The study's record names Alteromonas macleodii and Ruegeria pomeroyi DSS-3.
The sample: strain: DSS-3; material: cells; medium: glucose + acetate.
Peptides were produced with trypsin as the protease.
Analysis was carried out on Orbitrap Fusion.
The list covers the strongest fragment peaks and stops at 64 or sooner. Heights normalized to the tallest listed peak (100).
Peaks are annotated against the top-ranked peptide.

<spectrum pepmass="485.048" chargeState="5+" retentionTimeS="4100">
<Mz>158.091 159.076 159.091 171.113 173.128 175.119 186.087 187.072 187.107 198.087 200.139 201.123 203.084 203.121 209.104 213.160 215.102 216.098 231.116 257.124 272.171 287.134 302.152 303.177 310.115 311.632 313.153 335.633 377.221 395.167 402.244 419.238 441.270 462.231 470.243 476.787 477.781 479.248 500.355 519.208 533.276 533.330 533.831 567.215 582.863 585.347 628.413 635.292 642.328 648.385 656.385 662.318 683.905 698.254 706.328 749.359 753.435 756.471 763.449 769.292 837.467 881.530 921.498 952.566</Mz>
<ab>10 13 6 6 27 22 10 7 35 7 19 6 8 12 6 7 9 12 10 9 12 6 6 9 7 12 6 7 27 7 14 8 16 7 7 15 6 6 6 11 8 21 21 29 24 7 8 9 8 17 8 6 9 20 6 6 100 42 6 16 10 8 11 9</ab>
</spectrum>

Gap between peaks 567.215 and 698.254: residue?
The match is methionine (M): gap 131.039, residue mass 131.040.

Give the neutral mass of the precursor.
It is 2420.204 Da, since (m/z − 1.00728) × 5 gives that value.

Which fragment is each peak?
158.091 -> y1-NH3+, 159.076 -> a2+, 175.119 -> y1+, 186.087 -> internal NA, 187.072 -> b2+, 198.087 -> b4++, 200.139 -> internal AK, 203.084 -> internal MA, 203.121 -> internal MV-CO, 209.104 -> internal AH, 213.160 -> internal VL, 216.098 -> internal TN, 231.116 -> internal MV, 257.124 -> internal NAA, 272.171 -> y2+, 287.134 -> internal ATN, 302.152 -> internal AMV, 310.115 -> internal HGD, 377.221 -> y7++, 395.167 -> b4+, 441.270 -> y8++, 476.787 -> y9++, 519.208 -> b11-H2O++, 533.330 -> y10++, 533.831 -> y10++ M+1, 567.215 -> b6+, 582.863 -> y11++, 585.347 -> y5+, 648.385 -> y12++, 656.385 -> y6+, 683.905 -> y13++, 698.254 -> b7+, 753.435 -> y7+, 769.292 -> b8+, 881.530 -> y8+, 952.566 -> y9+

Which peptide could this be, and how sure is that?
DAAHGDMATNAAMVLAKPAGQKPR
Match probability: 99%

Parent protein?
Arginine--tRNA ligase (argS, Q5LQI6, Ruegeria pomeroyi), residues 40 to 63.